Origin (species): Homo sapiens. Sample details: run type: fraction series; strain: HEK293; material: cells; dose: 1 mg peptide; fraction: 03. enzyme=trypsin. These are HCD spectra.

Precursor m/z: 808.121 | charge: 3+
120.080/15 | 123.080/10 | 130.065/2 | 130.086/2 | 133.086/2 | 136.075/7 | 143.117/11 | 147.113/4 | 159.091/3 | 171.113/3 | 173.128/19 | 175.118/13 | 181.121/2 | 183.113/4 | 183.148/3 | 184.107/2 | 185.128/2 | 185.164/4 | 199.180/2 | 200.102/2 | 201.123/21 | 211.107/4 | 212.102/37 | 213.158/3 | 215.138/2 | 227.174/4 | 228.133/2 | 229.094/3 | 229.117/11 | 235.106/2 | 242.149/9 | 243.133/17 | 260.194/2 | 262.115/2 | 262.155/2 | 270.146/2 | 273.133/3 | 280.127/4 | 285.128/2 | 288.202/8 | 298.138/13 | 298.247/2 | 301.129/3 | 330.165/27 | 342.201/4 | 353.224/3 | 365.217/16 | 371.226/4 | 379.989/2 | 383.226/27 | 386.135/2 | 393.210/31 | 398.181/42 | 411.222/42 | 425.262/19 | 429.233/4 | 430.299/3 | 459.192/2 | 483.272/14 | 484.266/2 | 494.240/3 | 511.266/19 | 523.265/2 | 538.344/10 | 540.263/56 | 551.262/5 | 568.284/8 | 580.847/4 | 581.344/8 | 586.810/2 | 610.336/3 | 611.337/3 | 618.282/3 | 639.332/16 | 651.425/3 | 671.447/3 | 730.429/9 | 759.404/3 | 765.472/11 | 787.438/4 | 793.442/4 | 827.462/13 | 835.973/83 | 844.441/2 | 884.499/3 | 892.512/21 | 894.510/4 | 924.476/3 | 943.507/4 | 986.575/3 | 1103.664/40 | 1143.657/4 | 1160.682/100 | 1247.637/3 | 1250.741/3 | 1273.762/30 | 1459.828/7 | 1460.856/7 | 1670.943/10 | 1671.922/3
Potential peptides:
* (-17.03)-QVSLEVIPNWLGPLQNLLHIR, probability 99%
Calculated mass: 2421.3532 Da; Explained intensity: 81%; Cleavages seen: 16 of 20; Protein match: Glycosylated lysosomal membrane protein (GLMP, Q8WWB7); Residues: 40-60; Neutral mass: 2421.341 Da; Order taken from the database: Q1-V2, P8-N9, P13-Q15
Peak assignments: internal-LG-CO (143.117), imm W (159.091), internal-LG (171.113), internal-SL-CO (173.128), y1 (175.118), a2 (183.113), internal-PN-CO (184.107), internal-VI-CO (185.164), internal-LL-CO (199.180), internal-SL (201.123), b2 (211.107), internal-PN (212.102), internal-VI (213.158), internal-LE-CO (215.138), internal-LL (227.174), internal-NL (228.133), internal-EV (229.117), internal-LQ (242.149), internal-LE (243.133), a3 (270.146), internal-NW-CO (273.133), b3-H2O (280.127), y2 (288.202), b3 (298.138), internal-NW (301.129), internal-SLE (330.165), internal-LEV (342.201), a4 (383.226), b4-H2O (393.210), internal-PNW (398.181), b4 (411.222), y3 (425.262), internal-VSLE (429.233), internal-IPNW (511.266), y4 (538.344), b5 (540.263), internal-PNWLG (568.284), y10²⁺ (580.847), a6 (611.337), b6 (639.332), y5 (651.425), y12²⁺ (730.429), y6 (765.472), y14-NH3²⁺ (827.462), y14²⁺ (835.973), y15²⁺ (892.512), y9 (1103.664), y10-NH3 (1143.657), y10 (1160.682), y11 (1273.762), y14 (1670.943)